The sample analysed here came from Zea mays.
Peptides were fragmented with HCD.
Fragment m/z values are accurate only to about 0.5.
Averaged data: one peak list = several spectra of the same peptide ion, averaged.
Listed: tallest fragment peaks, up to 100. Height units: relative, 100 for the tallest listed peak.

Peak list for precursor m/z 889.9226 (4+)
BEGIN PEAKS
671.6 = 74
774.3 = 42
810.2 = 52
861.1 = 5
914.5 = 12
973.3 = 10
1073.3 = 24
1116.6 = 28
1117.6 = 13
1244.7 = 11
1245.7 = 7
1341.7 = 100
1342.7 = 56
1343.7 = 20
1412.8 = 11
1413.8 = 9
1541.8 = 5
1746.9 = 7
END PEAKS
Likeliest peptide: SLHDQQTPRPASTQAQPTAEAPQDSDSFQYVR
Est. probability: 0.90
Modified residues: none
Formula: C150H230N46O55
Calculated mass: 3555.6615 Da
Residues whose order the peaks leave open: S1-Q14, P17-T18, D24-S25, D26-R32
Fragment ions:
y7: 914.5
y9: 1116.6
y10: 1244.7
y11: 1341.7
y11 2+: 671.6
y12: 1412.8
y13: 1541.8
b14 2+: 774.3
b15 2+: 810.2
b16: 1746.9
b18 2+: 973.3
b20 2+: 1073.3
y9 M+1: 1117.6
y10 M+1: 1245.7
y11 M+1: 1342.7
y12 M+1: 1413.8